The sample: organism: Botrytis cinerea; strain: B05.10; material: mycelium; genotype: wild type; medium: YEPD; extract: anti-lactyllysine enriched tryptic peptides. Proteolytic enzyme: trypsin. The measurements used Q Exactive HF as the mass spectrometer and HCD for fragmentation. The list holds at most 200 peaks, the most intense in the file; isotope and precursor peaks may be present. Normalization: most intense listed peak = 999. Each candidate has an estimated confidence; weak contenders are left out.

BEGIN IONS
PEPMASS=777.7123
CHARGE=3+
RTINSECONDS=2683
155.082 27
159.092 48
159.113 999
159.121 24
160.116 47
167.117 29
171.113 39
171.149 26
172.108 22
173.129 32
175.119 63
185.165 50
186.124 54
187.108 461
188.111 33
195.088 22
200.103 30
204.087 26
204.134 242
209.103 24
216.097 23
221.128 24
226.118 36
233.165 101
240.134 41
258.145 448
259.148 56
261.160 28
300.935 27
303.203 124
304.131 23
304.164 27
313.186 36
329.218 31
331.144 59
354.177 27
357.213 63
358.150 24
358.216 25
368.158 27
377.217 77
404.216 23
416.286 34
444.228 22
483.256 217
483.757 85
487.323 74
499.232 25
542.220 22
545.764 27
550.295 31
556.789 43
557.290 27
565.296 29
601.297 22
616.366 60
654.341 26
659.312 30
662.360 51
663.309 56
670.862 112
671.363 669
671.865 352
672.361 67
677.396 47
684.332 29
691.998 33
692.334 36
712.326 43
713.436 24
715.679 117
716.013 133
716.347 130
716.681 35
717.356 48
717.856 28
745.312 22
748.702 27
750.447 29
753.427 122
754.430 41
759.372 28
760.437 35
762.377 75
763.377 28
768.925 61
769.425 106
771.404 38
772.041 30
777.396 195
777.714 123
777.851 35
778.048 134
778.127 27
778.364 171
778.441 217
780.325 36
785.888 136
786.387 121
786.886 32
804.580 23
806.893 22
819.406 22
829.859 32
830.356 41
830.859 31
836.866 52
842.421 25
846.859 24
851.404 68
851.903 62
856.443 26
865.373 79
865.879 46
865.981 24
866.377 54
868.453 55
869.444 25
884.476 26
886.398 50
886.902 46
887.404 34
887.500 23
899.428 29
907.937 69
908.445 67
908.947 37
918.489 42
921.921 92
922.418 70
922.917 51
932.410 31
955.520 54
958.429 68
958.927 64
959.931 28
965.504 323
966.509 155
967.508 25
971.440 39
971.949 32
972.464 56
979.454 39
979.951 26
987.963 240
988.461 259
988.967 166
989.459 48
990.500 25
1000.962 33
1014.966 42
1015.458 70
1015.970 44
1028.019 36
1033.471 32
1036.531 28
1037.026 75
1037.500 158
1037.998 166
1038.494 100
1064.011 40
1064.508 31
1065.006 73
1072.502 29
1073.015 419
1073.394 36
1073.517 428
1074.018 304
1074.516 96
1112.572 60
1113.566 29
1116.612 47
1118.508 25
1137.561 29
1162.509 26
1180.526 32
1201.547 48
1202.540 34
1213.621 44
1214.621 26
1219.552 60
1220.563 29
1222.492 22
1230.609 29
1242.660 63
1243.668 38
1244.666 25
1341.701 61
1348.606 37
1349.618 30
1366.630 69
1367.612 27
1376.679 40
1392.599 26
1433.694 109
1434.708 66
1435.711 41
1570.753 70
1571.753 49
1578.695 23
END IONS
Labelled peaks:
m/z 159.113: a2
m/z 160.116: a2 13C
m/z 171.113: int(VA)
m/z 186.124: y2-H2O
m/z 187.108: b2
m/z 188.111: b2 13C
m/z 195.088: int(HG)
m/z 204.134: y2
m/z 240.134: b3-H2O
m/z 258.145: b3
m/z 259.148: b3 13C
m/z 303.203: y3
m/z 329.218: a4
m/z 331.144: int(AVC(+57.02))
m/z 357.213: b4
m/z 358.150: int(HGY)
m/z 358.216: b4 13C
m/z 377.217: y7 2+
m/z 416.286: y4
m/z 444.228: int(AVC(+57.02)L)
m/z 483.256: y9 2+
m/z 483.757: y9 2+ 13C
m/z 487.323: y5
m/z 499.232: b5-H2O
m/z 542.220: int(C(+57.02)LMH)
m/z 556.789: y10 2+
m/z 557.290: y10 2+ 13C
m/z 616.366: y6
m/z 663.309: int(PDHEAL)
m/z 691.998: y18 3+
m/z 692.334: y18 3+ 13C
m/z 715.679: y19 3+
m/z 716.013: y19 3+ 13C
m/z 716.347: y19 3+ 13C2
m/z 716.681: y19 3+ 13C3
m/z 748.702: y20 3+
m/z 753.427: y7
m/z 754.430: y7 13C
m/z 772.041: precursor-NH3 3+
m/z 777.714: precursor 3+
m/z 778.048: precursor 3+ 13C
m/z 785.888: y14 2+
m/z 786.387: y14 2+ 13C
m/z 786.886: y14 2+ 13C2
m/z 851.404: y15 2+
m/z 851.903: y15 2+ 13C
m/z 868.453: y8
m/z 899.428: y16-NH3 2+
m/z 958.429: b17 2+
m/z 958.927: b17 2+ 13C
m/z 965.504: y9
m/z 966.509: y9 13C
m/z 967.508: y9 13C2
m/z 979.454: y17-NH3 2+
m/z 979.951: y17-NH3 2+ 13C
m/z 987.963: y17 2+
m/z 988.461: y17 2+ 13C
m/z 988.967: y17 2+ 13C2
m/z 1014.966: b18 2+
m/z 1037.500: y18 2+
m/z 1037.998: y18 2+ 13C
m/z 1038.494: y18 2+ 13C2
m/z 1064.011: y19-H2O 2+
m/z 1064.508: y19-H2O 2+ 13C
m/z 1065.006: y19-H2O 2+ 13C2
m/z 1073.015: y19 2+
m/z 1073.517: y19 2+ 13C
m/z 1074.018: y19 2+ 13C2
m/z 1074.516: y19 2+ 13C3
m/z 1112.572: y10
m/z 1113.566: y10 13C
m/z 1118.508: b10
m/z 1201.547: b11-H2O
m/z 1202.540: b11-H2O 13C
m/z 1213.621: y11
m/z 1214.621: y11 13C
m/z 1219.552: b11
m/z 1220.563: b11 13C
m/z 1348.606: b12-H2O
m/z 1349.618: b12-H2O 13C
m/z 1366.630: b12
m/z 1376.679: y12
m/z 1433.694: y13
m/z 1434.708: y13 13C
m/z 1435.711: y13 13C2
m/z 1570.753: y14
m/z 1571.753: y14 13C
m/z 1578.695: b14
What it could be:
* SVAVC(+57.02)LMHGYTFPDHEALVGK (0.99)
Chemical formula: C104H159N27O30S2
Mass error: -1.6 ppm
Share of listed intensity explained: 61%
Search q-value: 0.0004
Measured neutral mass: 2330.115 Da